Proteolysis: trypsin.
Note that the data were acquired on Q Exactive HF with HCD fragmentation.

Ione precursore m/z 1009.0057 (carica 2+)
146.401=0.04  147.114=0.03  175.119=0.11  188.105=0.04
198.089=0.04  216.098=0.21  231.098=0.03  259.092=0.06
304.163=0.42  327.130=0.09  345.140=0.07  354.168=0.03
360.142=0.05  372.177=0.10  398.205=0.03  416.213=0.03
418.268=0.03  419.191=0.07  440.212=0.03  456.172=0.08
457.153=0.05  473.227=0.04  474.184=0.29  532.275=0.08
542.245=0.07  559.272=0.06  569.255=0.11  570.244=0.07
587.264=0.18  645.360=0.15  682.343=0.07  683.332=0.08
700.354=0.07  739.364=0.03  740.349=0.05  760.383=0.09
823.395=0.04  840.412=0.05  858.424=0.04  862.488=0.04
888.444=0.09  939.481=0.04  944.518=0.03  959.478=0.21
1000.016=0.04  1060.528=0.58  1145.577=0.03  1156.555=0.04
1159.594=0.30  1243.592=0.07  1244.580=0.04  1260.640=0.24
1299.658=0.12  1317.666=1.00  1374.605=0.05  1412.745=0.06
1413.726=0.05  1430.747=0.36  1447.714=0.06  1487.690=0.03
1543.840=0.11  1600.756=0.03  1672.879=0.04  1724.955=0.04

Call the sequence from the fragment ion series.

Since the precursor at m/z 1009.0057 has charge 2+, its neutral mass is 2015.997 Da.

The y ladder begins at 19.018 (water plus a proton) and is read from the C-terminus:
y1 175.119: +156.101 = R
y2 304.163: +129.044 = E
y3 419.191: +115.028 = D
y4 532.275: +113.084 = L/I
y5 645.360: +113.085 = L/I
y6 760.383: +115.023 = D
y7 888.444: +128.061 = Q
y8 959.478: +71.034 = A
y9 1060.528: +101.050 = T
y10 1159.594: +99.066 = V
y11 1260.640: +101.046 = T
y12 1317.666: +57.026 = G
y13 1430.747: +113.081 = L/I
y14 1543.840: +113.093 = L/I
y15 1672.879: +129.039 = E
Remaining mass between the last y ion and MH+: 344.13 = an unread stretch

b ions read from the N-terminal end; the starting point is a proton (1.007):
b2 216.098: +215.091 = possibly N + T, or Q + S
b3 345.140: +129.042 = E
b4 474.184: +129.044 = E
b5 587.264: +113.080 = L/I
b6 700.354: +113.090 = L/I
b8 858.424: +158.070 = possibly A + S, or G + T

These singly charged ions give only part of the sequence: <215.091>EELLGTVTAQDLLDER. Each L may be isoleucine.

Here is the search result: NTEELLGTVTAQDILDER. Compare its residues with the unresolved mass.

NT weighs 215.091, for the gap of 215.091.
Whole peptide: calculated 2016.001 Da, measured 2015.997.

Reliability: high, 99%
Fragment matches: 175.119 [y1] | 188.105 [a2] | 198.089 [b2-18] | 216.098 [b2] | 231.098 [internal TE] | 259.092 [internal EE] | 304.163 [y2] | 327.130 [b3-18] | 345.140 [b3] | 354.168 [internal EEL-18] | 360.142 [internal TEE] | 372.177 [internal EEL] | 419.191 [y3] | 456.172 [b4-18] | 457.153 [b4-17] | 473.227 [internal TEEL] | 474.184 [b4] | 532.275 [y4] | 559.272 [a5] | 569.255 [b5-18] | 570.244 [b5-17] | 587.264 [b5] | 645.360 [y5] | 682.343 [b6-18] | 683.332 [b6-17] | 700.354 [b6] | 739.364 [b7-18] | 740.349 [b7-17] | 760.383 [y6] | 840.412 [b8-18] | 858.424 [b8] | 888.444 [y7] | 939.481 [b9-18] | 959.478 [y8] | 1000.016 [parent-18(2+)] | 1060.528 [y9] | 1159.594 [y10] | 1260.640 [y11] | 1299.658 [y12-18] | 1317.666 [y12] | 1412.745 [y13-18] | 1413.726 [y13-17] | 1430.747 [y13] | 1543.840 [y14] | 1672.879 [y15]